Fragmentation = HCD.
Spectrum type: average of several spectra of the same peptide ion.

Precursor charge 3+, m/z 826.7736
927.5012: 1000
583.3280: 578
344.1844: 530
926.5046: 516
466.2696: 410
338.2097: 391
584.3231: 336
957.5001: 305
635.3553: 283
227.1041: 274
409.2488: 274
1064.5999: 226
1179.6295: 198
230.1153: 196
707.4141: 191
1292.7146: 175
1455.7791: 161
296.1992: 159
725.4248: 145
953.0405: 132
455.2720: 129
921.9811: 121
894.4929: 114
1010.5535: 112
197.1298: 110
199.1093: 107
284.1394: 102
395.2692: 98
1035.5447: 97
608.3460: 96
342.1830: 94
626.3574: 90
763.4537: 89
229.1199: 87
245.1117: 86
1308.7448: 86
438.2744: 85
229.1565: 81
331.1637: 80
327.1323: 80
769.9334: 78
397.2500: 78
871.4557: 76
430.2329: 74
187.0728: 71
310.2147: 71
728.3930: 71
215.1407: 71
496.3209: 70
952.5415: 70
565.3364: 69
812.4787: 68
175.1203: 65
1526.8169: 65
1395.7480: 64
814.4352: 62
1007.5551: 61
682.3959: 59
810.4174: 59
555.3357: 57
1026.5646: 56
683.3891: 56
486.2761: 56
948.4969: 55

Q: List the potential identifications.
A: E(pyro)LLAGVATNTAYLDGLMKPYLSR 99%

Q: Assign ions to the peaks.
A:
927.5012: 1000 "n/a"
583.3280: 578 "n/a"
344.1844: 530 "n/a"
926.5046: 516 "n/a"
466.2696: 410 "b(5)"
338.2097: 391 "b(3)"
584.3231: 336 "n/a"
957.5001: 305 "y(17)^2"
635.3553: 283 "y(5)"
227.1041: 274 "n/a"
409.2488: 274 "b(4)"
1064.5999: 226 "y(9)"
1179.6295: 198 "y(10)"
230.1153: 196 "n/a"
707.4141: 191 "n/a"
1292.7146: 175 "y(11)"
1455.7791: 161 "y(12)"
296.1992: 159 "n/a"
725.4248: 145 "n/a"
953.0405: 132 "n/a"
455.2720: 129 "n/a"
921.9811: 121 "y(16)^2"
894.4929: 114 "y(7)"
1010.5535: 112 "n/a"
197.1298: 110 "a(2)"
199.1093: 107 "n/a"
284.1394: 102 "n/a"
395.2692: 98 "n/a"
1035.5447: 97 "y(19)^2"
608.3460: 96 "n/a"
342.1830: 94 "n/a"
626.3574: 90 "n/a"
763.4537: 89 "y(6)"
229.1199: 87 "n/a"
245.1117: 86 "n/a"
1308.7448: 86 "n/a"
438.2744: 85 "a(5)"
229.1565: 81 "n/a"
331.1637: 80 "n/a"
327.1323: 80 "n/a"
769.9334: 78 "n/a"
397.2500: 78 "n/a"
871.4557: 76 "y(15)^2"
430.2329: 74 "n/a"
187.0728: 71 "n/a"
310.2147: 71 "a(3)"
728.3930: 71 "y(12)^2"
215.1407: 71 "n/a"
496.3209: 70 "n/a"
952.5415: 70 "n/a"
565.3364: 69 "b(6)"
812.4787: 68 "n/a"
175.1203: 65 "y(1)"
1526.8169: 65 "y(13)"
1395.7480: 64 "n/a"
814.4352: 62 "y(14)^2"
1007.5551: 61 "n/a"
682.3959: 59 "n/a"
810.4174: 59 "n/a"
555.3357: 57 "n/a"
1026.5646: 56 "n/a"
683.3891: 56 "n/a"
486.2761: 56 "n/a"
948.4969: 55 "y(17)-18^2"

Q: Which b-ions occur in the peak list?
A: b3, b4, b5 and b6.

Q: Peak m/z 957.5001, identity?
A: m/z 957.5001 is due to y(17)^2, that is, the last 17 residues (ATNTAYLDGLMKPYLSR), charge 2+.

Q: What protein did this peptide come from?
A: Transcription antitermination protein NusB (nusB, P0A780), residues 50 to 72.

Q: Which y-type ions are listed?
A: y1, y5, y6, y7, y9, y10, y11, y12, y13, y14, y15, y16, y17 and y19.